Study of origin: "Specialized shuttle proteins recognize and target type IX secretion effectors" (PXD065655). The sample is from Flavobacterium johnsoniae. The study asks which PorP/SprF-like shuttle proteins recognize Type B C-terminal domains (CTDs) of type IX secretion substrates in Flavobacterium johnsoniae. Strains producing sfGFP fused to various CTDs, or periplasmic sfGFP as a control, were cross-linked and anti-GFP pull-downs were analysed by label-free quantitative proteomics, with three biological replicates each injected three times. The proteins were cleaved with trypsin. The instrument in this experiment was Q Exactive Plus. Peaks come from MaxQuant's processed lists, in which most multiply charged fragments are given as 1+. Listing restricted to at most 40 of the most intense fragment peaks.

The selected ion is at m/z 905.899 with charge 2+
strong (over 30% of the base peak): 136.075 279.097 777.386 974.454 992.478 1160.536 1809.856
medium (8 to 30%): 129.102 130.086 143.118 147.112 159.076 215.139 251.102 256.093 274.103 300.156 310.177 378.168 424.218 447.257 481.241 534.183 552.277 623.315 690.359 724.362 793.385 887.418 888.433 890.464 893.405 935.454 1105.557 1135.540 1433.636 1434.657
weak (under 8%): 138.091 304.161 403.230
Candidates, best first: {"YDVSE[+57.0215]WSYTAAGNYK": 0.75}
Peak identities:
- 147.11: y1
- 310.18: y2
- 424.22: y3
- 481.24: y4
- 552.28: y5
- 623.32: y6
- 724.36: y7
- 887.42: y8
- 974.45: y9
- 1160.54: y10
- 1433.64: y12
- 279.10: b2
- 378.17: b3
- 129.10: y1-H2O
- 130.09: y1-NH3
- 251.10: a2
- 256.09: int. SE[+57.0215]-H2O
- 274.10: int. SE[+57.0215]
- 136.08: immonium Y